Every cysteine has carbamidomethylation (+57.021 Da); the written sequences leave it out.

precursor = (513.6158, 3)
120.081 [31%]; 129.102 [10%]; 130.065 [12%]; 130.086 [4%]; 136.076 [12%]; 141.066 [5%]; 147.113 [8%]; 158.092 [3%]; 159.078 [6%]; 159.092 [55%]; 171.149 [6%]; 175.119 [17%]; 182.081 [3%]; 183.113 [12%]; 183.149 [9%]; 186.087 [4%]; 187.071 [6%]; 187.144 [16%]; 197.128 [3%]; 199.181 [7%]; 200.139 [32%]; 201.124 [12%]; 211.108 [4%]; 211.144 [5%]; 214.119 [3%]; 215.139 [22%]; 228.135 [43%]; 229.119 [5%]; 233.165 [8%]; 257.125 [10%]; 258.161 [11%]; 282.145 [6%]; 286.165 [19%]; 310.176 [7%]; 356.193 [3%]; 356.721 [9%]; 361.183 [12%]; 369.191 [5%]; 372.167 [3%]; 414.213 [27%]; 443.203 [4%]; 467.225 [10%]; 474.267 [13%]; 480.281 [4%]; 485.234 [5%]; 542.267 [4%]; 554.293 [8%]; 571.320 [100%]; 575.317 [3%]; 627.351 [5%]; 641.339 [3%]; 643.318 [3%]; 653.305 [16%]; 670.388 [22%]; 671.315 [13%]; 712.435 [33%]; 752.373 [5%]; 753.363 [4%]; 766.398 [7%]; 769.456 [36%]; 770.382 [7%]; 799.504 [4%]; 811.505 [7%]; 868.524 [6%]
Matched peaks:
  158.092 y1-NH3
  159.078 GE-CO internal
  159.092 immonium W
  175.119 y1
  183.149 PL-CO internal
  186.087 GQ internal
  187.071 GE internal
  197.128 VP internal
  201.124 a2
  211.108 b2-H2O
  211.144 PL internal
  228.135 VAG internal
  229.119 b2
  257.125 AGQ internal
  282.145 b3-H2O
  286.165 y5 2+
  356.193 VAGQ internal
  361.183 y3
  372.167 GQW internal
  414.213 QWV internal
  443.203 AGQW internal
  467.225 b5-H2O
  474.267 y4
  485.234 b5
  554.293 y5-NH3
  571.320 y5
  643.318 a6
  653.305 b6-H2O
  670.388 y6
  671.315 b6
  752.373 b7-H2O
  753.363 b7-NH3
  769.456 y7
  770.382 b7
  868.524 y8
Top hit: EVAGQWVVVPLGER, 99%
Molecular formula: C70H111N19O20
Monoisotopic mass: 1537.8253 Da
Precursor error: +0.2 ppm
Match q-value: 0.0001
Species: Dehalobacter restrictus
Order not fixed by the main ion series: E1-V2, A3-Q5, G12-E13

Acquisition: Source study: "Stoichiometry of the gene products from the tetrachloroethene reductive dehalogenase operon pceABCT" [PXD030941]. Sample organism: Dehalobacter restrictus. The enzyme used for digestion was trypsin. Recorded with HCD fragmentation (instrument: Orbitrap Exploris 480).